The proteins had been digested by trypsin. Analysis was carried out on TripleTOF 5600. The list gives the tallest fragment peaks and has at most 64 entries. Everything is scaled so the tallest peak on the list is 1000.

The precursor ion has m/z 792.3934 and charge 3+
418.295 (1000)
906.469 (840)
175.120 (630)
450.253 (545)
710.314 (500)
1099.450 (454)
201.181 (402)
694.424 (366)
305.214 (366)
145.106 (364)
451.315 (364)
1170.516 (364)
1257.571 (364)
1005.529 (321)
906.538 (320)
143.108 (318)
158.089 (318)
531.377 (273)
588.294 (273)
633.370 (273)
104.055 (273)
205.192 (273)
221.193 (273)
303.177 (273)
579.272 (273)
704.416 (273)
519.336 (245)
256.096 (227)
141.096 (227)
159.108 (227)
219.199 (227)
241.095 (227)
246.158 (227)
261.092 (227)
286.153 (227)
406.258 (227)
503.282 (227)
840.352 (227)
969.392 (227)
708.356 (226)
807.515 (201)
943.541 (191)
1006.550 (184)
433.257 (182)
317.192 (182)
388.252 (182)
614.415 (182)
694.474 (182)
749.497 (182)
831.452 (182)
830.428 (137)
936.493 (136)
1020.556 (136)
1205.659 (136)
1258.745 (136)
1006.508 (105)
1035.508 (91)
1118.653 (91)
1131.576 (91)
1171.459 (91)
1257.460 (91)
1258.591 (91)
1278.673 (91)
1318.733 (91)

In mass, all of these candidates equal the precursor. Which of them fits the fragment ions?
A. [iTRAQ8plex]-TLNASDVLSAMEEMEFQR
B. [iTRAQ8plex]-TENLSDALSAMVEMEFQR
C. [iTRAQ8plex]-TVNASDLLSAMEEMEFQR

[iTRAQ8plex]-TLNASDVLSAMEEMEFQR, labeled A.

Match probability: 0.99
Fragment annotation:
Imm-M: 104.06
y1-NH3+: 158.09
y1+: 175.12
y2-NH3+: 286.15
y2+: 303.18
b1+: 406.26
y3+: 450.25
b2+: 519.34
b4+: 704.42
y5+: 710.31
b6+: 906.47
b7+: 1005.53
y8+: 1099.45
b8+: 1118.65
b9+: 1205.66